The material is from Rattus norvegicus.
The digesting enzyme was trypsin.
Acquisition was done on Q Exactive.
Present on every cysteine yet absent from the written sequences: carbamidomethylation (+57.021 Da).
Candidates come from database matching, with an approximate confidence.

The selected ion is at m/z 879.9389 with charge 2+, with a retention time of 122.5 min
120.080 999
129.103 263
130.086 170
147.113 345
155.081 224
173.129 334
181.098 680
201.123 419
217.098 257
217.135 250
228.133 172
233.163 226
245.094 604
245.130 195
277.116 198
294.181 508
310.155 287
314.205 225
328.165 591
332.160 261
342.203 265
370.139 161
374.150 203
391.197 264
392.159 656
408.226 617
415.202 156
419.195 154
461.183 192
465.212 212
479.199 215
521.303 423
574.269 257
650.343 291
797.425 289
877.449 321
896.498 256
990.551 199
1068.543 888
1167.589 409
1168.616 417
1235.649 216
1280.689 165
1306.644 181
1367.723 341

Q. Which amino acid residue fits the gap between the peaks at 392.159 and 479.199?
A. Peak-to-peak difference 87.040; matches serine (S), residue mass 87.032.

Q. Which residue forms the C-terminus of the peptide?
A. Lysine (K)

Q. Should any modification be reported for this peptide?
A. Yes, oxidation on M1.

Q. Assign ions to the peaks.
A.
mz,ion
147.113,y1+
294.181,y2+
408.226,y3+
521.303,y4+
650.343,y5+
797.425,y6+
896.498,y7+
1068.543,y9+
1167.589,y10+
1280.689,y11+
1367.723,y12+
245.094,b2+
392.159,b3+
479.199,b4+
129.103,y1-H2O+
130.086,y1-NH3+
391.197,y3-NH3+
181.098,b2-CH4SO+
328.165,b3-CH4SO+
374.150,b3-H2O+
461.183,b4-H2O+
574.269,b5-H2O+
217.098,a2+
173.129,internal SL-CO
201.123,internal SL
217.135,internal PF-CO
228.133,internal LN
245.130,internal PF
332.160,internal PFS
419.195,internal GDVF
120.080,imm. F

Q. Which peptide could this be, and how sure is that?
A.
#1 M[+15.9949]PFSLVGDVFELNFK: almost certain, 99%

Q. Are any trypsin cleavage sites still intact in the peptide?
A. Zero.